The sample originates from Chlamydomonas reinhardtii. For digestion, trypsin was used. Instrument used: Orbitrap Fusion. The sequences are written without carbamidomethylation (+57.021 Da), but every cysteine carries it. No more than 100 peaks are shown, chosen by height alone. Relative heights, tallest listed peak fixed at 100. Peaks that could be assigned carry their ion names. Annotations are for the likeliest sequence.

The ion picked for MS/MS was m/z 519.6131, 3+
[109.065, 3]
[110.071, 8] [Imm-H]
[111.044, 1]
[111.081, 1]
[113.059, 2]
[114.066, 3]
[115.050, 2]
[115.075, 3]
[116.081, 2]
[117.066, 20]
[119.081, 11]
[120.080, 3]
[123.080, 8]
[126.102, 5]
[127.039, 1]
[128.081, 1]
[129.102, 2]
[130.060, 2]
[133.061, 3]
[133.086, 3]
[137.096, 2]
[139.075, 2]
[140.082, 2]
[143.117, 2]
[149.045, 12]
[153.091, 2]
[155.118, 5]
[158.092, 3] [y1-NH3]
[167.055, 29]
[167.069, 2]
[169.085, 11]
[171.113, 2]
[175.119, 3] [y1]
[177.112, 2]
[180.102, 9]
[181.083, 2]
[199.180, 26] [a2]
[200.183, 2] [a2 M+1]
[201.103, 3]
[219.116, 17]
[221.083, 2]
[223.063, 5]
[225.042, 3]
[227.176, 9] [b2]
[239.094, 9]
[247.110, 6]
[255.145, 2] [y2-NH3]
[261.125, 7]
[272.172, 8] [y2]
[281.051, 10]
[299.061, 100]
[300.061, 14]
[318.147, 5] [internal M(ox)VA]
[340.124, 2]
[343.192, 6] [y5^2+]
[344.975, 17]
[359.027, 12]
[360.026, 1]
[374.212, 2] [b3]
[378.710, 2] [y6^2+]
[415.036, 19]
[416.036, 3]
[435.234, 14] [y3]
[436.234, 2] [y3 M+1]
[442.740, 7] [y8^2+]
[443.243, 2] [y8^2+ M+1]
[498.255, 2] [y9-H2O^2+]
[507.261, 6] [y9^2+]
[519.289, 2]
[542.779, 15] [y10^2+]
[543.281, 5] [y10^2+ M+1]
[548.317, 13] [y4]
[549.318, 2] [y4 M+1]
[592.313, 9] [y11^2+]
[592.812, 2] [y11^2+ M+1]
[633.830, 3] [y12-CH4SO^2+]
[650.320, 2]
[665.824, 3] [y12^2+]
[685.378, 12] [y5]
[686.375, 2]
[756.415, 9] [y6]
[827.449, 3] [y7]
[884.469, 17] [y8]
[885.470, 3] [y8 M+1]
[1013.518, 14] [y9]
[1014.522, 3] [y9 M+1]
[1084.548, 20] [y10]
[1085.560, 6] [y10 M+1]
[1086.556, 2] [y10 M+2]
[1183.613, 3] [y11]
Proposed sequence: LLM(ox)VAEGAAHIYPR
Reliability: near certain
Lower-ranked matches: n/a
Modifications: oxidation on M3; Molecular formula: C70H113N19O19S; Calculated monoisotopic mass: 1555.8181 Da; Precursor error: -0.4 ppm; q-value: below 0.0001; Species: Chlamydomonas reinhardtii; Measured neutral mass: 1555.817 Da